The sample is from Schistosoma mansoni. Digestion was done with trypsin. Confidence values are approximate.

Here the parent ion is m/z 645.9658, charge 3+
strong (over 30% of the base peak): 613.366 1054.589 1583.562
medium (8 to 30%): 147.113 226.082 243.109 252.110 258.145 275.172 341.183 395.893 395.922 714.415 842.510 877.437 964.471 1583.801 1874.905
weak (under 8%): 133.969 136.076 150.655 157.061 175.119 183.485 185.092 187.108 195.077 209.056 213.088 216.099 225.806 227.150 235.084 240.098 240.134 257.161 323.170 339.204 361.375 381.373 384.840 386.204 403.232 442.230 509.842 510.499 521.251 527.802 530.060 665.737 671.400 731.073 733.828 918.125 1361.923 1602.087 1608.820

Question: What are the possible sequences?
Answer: NQM(ox)M(ox)DTEPDKTPLQQK
ID confidence: 0.99

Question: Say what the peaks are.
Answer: [(147.113, "y1"), (185.092, "int(PD-CO)"), (213.088, "int(PD)"), (226.082, "b2-NH3"), (243.109, "b2"), (257.161, "y2-H2O"), (258.145, "y2-NH3"), (275.172, "y2"), (339.204, "int(PLQ)"), (341.183, "int(PDK)"), (386.204, "y3-NH3"), (403.232, "y3"), (442.230, "int(PDKT)"), (527.802, "y9++"), (613.366, "y5"), (714.415, "y6"), (842.510, "y7"), (1054.589, "y9")]

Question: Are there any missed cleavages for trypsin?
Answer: Yes: after K10 (1 in all).

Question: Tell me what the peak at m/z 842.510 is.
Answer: mz=842.510; ion=y7; description=the last 7 residues (KTPLQQK), charge 1+

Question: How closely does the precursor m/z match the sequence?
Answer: Error +2.2 ppm vs. calculated m/z 645.9644.

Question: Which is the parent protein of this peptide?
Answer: Calcium-transporting ATPase (A0A5K4EN06), residues 237 to 252 (not unique: other genes encoding it, 2).